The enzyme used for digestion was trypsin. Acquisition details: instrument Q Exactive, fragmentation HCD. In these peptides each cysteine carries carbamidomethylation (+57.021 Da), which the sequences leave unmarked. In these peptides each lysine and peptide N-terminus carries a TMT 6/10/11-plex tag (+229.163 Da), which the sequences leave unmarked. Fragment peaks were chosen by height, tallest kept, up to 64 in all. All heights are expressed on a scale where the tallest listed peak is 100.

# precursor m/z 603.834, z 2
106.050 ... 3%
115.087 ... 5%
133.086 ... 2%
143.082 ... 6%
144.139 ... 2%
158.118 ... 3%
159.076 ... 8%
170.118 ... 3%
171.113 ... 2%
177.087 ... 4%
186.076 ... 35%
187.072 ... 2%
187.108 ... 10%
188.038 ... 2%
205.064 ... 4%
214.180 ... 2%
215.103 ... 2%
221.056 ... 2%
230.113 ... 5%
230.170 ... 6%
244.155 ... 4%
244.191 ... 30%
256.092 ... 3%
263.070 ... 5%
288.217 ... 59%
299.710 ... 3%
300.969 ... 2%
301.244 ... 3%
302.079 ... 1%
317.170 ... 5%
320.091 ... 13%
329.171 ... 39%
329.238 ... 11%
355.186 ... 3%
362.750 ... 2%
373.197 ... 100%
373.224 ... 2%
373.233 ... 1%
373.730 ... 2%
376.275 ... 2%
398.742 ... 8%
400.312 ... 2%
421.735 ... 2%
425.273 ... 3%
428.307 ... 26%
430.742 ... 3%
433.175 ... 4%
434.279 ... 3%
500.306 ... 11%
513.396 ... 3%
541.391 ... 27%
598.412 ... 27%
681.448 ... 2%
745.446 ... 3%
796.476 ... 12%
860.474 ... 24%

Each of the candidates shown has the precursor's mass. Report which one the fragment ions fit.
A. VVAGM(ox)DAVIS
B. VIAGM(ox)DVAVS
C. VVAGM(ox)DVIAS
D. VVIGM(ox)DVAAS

D
Count of matched b and y ions: 3 for A, 2 for B, 4 for C and 8 for D.

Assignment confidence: 99%
Identified fragments: y1 = 106.050, y2-H2O = 159.076, y2 = 177.087, y3-H2O = 230.113, intact tag = 230.170, a1 = 301.244, internal GM(ox)D = 320.091, b1 = 329.238, a2 = 400.312, b2 = 428.307, internal IGM(ox)D = 433.175, a3 = 513.396, b3 = 541.391, b4 = 598.412, b5-CH4SO = 681.448, b5 = 745.446, b6-CH4SO = 796.476, b6 = 860.474